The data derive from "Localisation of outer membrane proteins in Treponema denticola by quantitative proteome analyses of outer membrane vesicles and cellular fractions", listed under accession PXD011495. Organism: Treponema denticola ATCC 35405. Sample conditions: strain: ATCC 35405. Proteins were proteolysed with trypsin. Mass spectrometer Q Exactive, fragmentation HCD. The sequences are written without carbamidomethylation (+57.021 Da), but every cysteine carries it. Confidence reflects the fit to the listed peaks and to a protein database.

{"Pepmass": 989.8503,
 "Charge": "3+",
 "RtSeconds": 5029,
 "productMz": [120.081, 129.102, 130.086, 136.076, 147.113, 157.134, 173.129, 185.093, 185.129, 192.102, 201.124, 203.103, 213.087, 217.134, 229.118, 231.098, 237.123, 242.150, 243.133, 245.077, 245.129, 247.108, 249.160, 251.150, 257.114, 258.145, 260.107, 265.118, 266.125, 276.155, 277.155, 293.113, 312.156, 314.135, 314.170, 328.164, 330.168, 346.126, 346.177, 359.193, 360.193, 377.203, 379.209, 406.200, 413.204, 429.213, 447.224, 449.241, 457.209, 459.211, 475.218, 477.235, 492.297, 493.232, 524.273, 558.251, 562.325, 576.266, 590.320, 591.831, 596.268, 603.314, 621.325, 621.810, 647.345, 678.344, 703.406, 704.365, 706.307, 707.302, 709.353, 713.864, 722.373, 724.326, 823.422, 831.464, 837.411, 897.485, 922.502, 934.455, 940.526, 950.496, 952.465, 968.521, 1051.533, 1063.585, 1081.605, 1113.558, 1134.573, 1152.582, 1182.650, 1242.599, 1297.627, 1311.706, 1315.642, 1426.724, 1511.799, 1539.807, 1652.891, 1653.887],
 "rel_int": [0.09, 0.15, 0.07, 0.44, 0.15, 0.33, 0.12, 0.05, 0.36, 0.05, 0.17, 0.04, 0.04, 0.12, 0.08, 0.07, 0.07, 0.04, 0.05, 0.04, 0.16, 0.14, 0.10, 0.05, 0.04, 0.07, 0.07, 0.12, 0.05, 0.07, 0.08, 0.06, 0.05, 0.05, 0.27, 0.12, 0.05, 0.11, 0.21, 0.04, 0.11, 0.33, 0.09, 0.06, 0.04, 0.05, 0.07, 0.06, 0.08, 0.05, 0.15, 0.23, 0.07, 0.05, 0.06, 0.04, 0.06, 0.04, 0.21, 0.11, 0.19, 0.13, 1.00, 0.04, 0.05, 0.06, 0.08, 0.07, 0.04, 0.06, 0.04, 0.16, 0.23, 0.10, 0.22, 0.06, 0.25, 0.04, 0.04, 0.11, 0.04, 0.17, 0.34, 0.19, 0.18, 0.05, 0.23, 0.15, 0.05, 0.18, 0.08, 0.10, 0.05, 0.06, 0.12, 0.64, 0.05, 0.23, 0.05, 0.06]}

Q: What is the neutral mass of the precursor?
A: 2966.529 Da, found by subtracting 1.00728 from the m/z and multiplying the difference by 3.

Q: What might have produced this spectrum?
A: ALEYIIQHITEDIIYTVETTPFTEK, probability 99%

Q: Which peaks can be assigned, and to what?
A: [(120.081, "imm(F)"), (129.102, "y1-H2O"), (130.086, "y1-NH3"), (136.076, "imm(Y)"), (147.113, "y1"), (157.134, "a2"), (173.129, "internal TV-CO"), (185.093, "internal TT-H2O"), (185.129, "b2"), (201.124, "internal TV"), (203.103, "internal TT"), (213.087, "internal TE-H2O"), (217.134, "internal PF-CO"), (229.118, "internal DI"), (231.098, "internal TE"), (237.123, "internal YT-CO"), (242.150, "internal IQ"), (243.133, "internal LE"), (245.077, "internal ED"), (245.129, "internal PF"), (247.108, "internal YT-H2O"), (249.160, "internal YI-CO"), (251.150, "internal HI"), (258.145, "y2-H2O"), (265.118, "internal YT"), (266.125, "internal QH"), (276.155, "y2"), (277.155, "internal YI"), (293.113, "internal EY"), (312.156, "internal TVE-H2O"), (314.170, "b3"), (328.164, "internal TPF-H2O"), (330.168, "internal TVE"), (346.126, "internal TED"), (346.177, "internal TPF"), (359.193, "y3-H2O"), (377.203, "y3"), (379.209, "internal IQH"), (406.200, "internal LEY"), (447.224, "internal TTPF"), (449.241, "a4"), (459.211, "internal ITED"), (475.218, "internal PFTE"), (477.235, "b4"), (492.297, "internal IIQH"), (493.232, "internal YTVE"), (524.273, "y4"), (562.325, "a5"), (590.320, "b5"), (591.831, "b10(2+)"), (603.314, "y5-H2O"), (621.325, "y5"), (647.345, "b11-H2O(2+)"), (703.406, "b6"), (704.365, "y6-H2O"), (713.864, "b12(2+)"), (722.373, "y6"), (823.422, "y7"), (831.464, "b7"), (934.455, "y8-H2O"), (940.526, "a8"), (952.465, "y8"), (968.521, "b8"), (1051.533, "y9"), (1081.605, "b9"), (1134.573, "y10-H2O"), (1152.582, "y10"), (1182.650, "b10"), (1297.627, "y11-H2O"), (1311.706, "b11"), (1315.642, "y11"), (1426.724, "b12"), (1539.807, "b13"), (1652.891, "b14"), (1653.887, "b14 isotope")]